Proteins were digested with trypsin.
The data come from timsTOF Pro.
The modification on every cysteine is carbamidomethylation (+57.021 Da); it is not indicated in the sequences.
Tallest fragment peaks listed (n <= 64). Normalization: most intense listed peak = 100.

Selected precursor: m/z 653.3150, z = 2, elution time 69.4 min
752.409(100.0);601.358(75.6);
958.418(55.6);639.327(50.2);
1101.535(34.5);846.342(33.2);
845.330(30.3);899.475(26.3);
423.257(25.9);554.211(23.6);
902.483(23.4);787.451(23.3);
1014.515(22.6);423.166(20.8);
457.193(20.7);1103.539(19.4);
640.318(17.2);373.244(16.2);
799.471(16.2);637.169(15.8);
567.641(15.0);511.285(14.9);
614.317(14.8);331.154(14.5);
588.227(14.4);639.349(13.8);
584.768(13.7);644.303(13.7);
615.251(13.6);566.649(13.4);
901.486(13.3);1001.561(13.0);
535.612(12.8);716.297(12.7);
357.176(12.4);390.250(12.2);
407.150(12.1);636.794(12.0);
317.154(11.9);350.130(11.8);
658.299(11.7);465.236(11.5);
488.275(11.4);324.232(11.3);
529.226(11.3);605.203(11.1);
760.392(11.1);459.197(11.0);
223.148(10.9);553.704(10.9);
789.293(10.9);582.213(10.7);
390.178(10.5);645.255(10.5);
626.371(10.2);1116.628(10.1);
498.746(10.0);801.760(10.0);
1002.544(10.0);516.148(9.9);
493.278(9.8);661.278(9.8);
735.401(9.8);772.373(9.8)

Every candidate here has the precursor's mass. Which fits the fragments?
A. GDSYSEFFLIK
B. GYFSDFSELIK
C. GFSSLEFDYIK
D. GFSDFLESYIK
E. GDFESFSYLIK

It is D, GFSDFLESYIK. The b and y ion matches total 0 for A, 0 for B, 3 for C, 7 for D and 0 for E.

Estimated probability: 99%
What each peak is: {"350.130": "internal-FSD", "407.150": "b4", "423.257": "y3", "498.746": "y8-H2O²⁺", "554.211": "b5", "639.327": "y5", "644.303": "parent-H2O²⁺", "752.409": "y6", "899.475": "y7", "1014.515": "y8", "1101.535": "y9"}
Probably co-isolated: GHYTEGAELVDSVLDVVR (3+, m/z 653.66): b4 459.197, y4 488.275, y5 601.358, b6 645.255, b8 845.330, y8 902.483, b9 958.418